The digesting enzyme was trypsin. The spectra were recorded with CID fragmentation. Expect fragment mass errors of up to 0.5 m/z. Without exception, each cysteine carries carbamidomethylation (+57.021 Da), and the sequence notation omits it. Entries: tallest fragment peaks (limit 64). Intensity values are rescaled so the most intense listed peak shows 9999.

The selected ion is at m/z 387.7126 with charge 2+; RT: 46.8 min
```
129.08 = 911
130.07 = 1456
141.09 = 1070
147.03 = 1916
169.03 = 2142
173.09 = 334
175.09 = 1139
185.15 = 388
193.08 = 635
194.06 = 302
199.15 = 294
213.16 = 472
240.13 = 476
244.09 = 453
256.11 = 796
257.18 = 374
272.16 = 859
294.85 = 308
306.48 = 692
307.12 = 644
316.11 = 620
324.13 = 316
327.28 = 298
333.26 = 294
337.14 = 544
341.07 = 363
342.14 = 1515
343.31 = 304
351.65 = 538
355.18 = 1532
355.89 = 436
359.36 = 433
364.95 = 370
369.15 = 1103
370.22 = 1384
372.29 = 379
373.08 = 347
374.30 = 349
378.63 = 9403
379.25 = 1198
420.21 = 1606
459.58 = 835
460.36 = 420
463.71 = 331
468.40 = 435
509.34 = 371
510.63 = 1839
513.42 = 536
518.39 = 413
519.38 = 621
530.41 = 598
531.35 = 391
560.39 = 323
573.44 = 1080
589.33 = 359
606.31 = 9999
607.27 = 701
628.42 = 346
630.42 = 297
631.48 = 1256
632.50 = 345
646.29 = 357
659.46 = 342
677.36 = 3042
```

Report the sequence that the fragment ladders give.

Precursor neutral mass is 773.411 Da (m/z 387.7126, charge state 2+).

We read the y series from the C-terminus, starting from water plus a proton (19.018):
y1 147.03: +128.01 = K/Q
y2 307.12: +160.09 = C(+57.02)
y3 420.21: +113.09 = L/I
y4 519.38: +99.17 = V
y5 606.31: +86.93 = S
y6 677.36: +71.05 = A
Delta (MH+ - last y): 97.06 = P

b series, N-terminal end first, starting from the mass of a proton (1.007):
b2 169.03: +168.02 = perhaps A + P (order unknown)
b3 256.11: +87.08 = S
b4 355.18: +99.07 = V
b5 468.40: +113.22 = L/I
b6 628.42: +160.02 = C(+57.02)
Whole peptide (MH+, less water) minus the last b ion: 127.99 = K/Q

The match is PASVICK (calculated mass 773.411 Da). The ladders do not distinguish L from I or K from Q.

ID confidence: secure, 99%
Peak labels: y1-H2O+ at 129.08, y1-NH3+ at 130.07, a2+ at 141.09, y1+ at 147.03, b2+ at 169.03, b3+ at 256.11, y2+ at 307.12, b4-H2O+ at 337.14, b4+ at 355.18, p-H2O++ at 378.63, y3+ at 420.21, b5+ at 468.40, y4+ at 519.38, y5-NH3+ at 589.33, y5+ at 606.31, y5+ isotope at 607.27, b6+ at 628.42, y6+ at 677.36